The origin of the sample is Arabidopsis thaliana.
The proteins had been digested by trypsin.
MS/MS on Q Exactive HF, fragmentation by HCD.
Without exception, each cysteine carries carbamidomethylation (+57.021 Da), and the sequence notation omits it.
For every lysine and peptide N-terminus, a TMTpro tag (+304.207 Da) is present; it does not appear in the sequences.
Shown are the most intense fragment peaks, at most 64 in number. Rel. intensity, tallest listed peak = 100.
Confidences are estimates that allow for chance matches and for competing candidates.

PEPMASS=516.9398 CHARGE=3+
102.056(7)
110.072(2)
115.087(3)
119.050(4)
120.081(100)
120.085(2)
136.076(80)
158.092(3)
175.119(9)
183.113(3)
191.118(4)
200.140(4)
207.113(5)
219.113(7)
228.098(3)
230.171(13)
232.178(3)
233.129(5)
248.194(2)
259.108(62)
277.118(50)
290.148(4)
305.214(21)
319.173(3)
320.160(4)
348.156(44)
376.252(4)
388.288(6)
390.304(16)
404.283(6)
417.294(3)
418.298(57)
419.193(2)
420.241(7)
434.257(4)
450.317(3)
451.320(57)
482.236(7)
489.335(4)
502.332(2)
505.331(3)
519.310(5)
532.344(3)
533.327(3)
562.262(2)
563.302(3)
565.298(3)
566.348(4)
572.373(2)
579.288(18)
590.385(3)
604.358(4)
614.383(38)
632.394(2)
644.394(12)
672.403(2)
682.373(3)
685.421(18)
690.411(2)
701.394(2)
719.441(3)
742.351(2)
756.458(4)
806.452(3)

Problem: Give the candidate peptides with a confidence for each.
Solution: IPEYYPYGSR
P(correct): 0.99

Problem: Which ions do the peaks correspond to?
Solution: 175.119 is y1, 319.173 is y3, 482.236 is y4, 579.288 is y5, 290.148 is y5++, 742.351 is y6, 418.298 is b1, 644.394 is b3, 158.092 is y1-NH3, 562.262 is y5-NH3, 390.304 is a1, 102.056 is E immonium, 136.076 is Y immonium, 305.214 is intact tag

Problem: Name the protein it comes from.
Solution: Glucose-6-phosphate 1-dehydrogenase 2, chloroplastic (G6PD2, Q9FY99), residues 564 to 573 (other genes whose proteins hold it: 1).

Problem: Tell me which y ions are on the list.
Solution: y1, y3, y4, y5 and y6.